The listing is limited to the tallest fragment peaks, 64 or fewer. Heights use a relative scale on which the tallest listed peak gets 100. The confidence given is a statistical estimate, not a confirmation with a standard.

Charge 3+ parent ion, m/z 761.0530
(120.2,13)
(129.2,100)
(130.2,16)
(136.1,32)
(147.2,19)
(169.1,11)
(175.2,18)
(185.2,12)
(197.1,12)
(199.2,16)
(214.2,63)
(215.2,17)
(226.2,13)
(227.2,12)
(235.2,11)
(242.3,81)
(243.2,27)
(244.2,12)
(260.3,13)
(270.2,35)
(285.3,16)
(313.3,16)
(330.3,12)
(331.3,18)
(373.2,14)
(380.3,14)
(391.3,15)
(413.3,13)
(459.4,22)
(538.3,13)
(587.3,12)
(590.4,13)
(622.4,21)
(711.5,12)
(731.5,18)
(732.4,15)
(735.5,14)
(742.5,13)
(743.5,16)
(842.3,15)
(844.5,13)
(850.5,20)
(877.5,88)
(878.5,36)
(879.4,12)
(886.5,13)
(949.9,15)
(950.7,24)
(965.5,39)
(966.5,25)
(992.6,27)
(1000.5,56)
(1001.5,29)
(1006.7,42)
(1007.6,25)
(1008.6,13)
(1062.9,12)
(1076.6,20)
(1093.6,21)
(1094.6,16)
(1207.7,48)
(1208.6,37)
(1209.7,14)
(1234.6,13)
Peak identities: y1 at 175.2, y8 at 877.5, y9 at 992.6, y11 at 1234.6, y15²⁺ at 842.3, y17²⁺ at 949.9, y18²⁺ at 1006.7, y19²⁺ at 1062.9, b2 at 270.2, b13-H2O²⁺ at 742.5, a1 at 129.2, a2 at 242.3, imm. Y at 136.1, y8 M+1 at 878.5
Potential peptides: {"(cam)-VLITDYVADNKDPNYTGAVR": "very weak"}

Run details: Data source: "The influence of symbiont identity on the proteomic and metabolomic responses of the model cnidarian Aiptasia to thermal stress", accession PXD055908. Source species: Exaiptasia diaphana. Recorded for this sample: material: host tissue fraction (symbionts removed). Digested with trypsin. Spectra were acquired by HCD fragmentation; the instrument was Orbitrap Fusion Lumos. MS2 resolution: low (0.5 m/z tolerance).